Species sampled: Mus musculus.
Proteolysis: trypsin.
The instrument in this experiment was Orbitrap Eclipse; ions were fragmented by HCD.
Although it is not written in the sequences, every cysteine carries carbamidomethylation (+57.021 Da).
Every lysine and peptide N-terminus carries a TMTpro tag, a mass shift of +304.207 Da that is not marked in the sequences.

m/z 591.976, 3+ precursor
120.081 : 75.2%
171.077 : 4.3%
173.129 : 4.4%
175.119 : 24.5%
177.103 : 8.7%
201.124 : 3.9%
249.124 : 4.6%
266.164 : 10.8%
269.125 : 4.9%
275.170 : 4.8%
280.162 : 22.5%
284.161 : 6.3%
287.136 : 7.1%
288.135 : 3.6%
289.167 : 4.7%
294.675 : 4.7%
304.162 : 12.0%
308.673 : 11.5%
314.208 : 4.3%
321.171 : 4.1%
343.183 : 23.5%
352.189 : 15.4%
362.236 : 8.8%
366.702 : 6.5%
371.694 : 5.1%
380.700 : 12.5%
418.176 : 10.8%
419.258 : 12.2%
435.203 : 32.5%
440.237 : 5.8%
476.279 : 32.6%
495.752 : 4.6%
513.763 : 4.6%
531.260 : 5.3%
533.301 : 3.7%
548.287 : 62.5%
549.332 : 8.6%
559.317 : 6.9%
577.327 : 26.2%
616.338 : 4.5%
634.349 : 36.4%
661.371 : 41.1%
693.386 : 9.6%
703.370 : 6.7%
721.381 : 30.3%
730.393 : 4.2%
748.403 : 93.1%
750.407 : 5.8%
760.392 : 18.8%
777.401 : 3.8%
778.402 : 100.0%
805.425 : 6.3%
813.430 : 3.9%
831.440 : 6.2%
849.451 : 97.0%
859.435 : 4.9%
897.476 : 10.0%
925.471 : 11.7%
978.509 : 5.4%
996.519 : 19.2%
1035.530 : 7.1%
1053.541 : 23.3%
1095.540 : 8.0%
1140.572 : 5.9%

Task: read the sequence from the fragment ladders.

The neutral mass is 1772.906 Da for the 3+ precursor at m/z 591.976.

y ions read from the C-terminal end; the starting point is water plus a proton (19.018):
y1 175.119: +156.101 = R
y2 304.162: +129.043 = E
y3 435.203: +131.041 = M
y4 548.287: +113.084 = L/I
y5 661.371: +113.084 = L/I
y6 748.403: +87.032 = S
y7 849.451: +101.048 = T
y8 996.519: +147.068 = F
y9 1053.541: +57.022 = G
y10 1140.572: +87.031 = S
Step from the final y ion to the whole peptide (MH+): 633.34 = a gap that this step does not resolve

b ions, from the N-terminus, starting at a proton (1.007):
b1 362.236: +361.229 = G with the terminal +304.21
b2 419.258: +57.022 = G
b3 476.279: +57.021 = G
b4 577.327: +101.048 = T
b5 634.349: +57.022 = G
b6 721.381: +87.032 = S
b7 778.402: +57.021 = G
b8 925.471: +147.069 = F

matched_peptide = GGGTGSGFTSLLMER; calculated_mass = 1772.905 Da. Note that the steps do not separate L from I.

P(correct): 99%
Ions assigned:
* 120.081 = imm. F
* 173.129 = internal-SL-CO
* 175.119 = y1
* 201.124 = internal-SL
* 249.124 = internal-FT
* 287.136 = y2-NH3
* 304.162 = y2
* 314.208 = internal-SLL
* 362.236 = b1
* 418.176 = y3-NH3
* 419.258 = b2
* 435.203 = y3
* 476.279 = b3
* 531.260 = y4-NH3
* 548.287 = y4
* 549.332 = a4
* 559.317 = b4-H2O
* 577.327 = b4
* 616.338 = b5-H2O
* 634.349 = b5
* 661.371 = y5
* 693.386 = a6
* 703.370 = b6-H2O
* 721.381 = b6
* 730.393 = y6-H2O
* 748.403 = y6
* 750.407 = a7
* 760.392 = b7-H2O
* 778.402 = b7
* 831.440 = y7-H2O
* 849.451 = y7
* 897.476 = a8
* 925.471 = b8
* 978.509 = y8-H2O
* 996.519 = y8
* 1035.530 = y9-H2O
* 1053.541 = y9
* 1095.540 = b10-H2O
* 1140.572 = y10